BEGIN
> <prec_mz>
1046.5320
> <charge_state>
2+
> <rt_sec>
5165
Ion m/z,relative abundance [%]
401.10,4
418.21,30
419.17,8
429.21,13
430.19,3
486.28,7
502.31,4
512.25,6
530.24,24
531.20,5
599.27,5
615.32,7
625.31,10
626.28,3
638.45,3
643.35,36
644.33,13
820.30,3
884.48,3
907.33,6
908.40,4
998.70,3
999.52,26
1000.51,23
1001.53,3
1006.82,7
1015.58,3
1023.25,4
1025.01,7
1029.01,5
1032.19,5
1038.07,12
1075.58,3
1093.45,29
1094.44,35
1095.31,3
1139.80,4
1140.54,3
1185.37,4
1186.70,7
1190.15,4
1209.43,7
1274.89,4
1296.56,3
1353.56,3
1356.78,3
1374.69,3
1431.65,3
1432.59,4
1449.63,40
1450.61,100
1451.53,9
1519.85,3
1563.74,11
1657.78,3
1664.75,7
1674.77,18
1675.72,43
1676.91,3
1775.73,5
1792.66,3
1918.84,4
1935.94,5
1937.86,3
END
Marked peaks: 418.21 is y_4; 820.30 is y_7; 907.33 is y_8; 1093.45 is y_10; 1449.63 is y_14; 429.21 is b_2; 530.24 is b_3; 643.35 is b_4; 884.48 is b_7; 999.52 is b_8; 1674.77 is b_14; 1075.58 is y_10-H2O; 1431.65 is y_14-H2O; 1432.59 is y_14-NH3; 512.25 is b_3-H2O; 625.31 is b_4-H2O; 1356.78 is b_12-NH3; 1657.78 is b_14-NH3; 502.31 is a_3; 615.32 is a_4; 419.17 is y_4 13C; 430.19 is b_2 13C; 531.20 is b_3 13C; 644.33 is b_4 13C; 908.40 is y_8 13C
Hits:
#1 (tmt)-AQTLPGSDSVSTWDGSVR (99%)
Mods: a TMT 6/10/11-plex tag on the N-terminus; Backbone bonds with an ion: 8 of 17; Organism: Homo sapiens; Specificity: one end was not made by the enzyme

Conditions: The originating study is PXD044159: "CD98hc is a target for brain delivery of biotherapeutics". Species sampled: Homo sapiens. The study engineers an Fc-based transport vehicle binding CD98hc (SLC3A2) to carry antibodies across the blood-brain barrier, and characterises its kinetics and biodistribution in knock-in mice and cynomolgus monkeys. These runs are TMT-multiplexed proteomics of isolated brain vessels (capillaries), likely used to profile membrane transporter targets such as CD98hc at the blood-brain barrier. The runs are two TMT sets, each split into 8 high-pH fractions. Digestion: trypsin. MS2 spectra: CID, acquired on Orbitrap Fusion. Fragment m/z values are accurate only to about 0.5.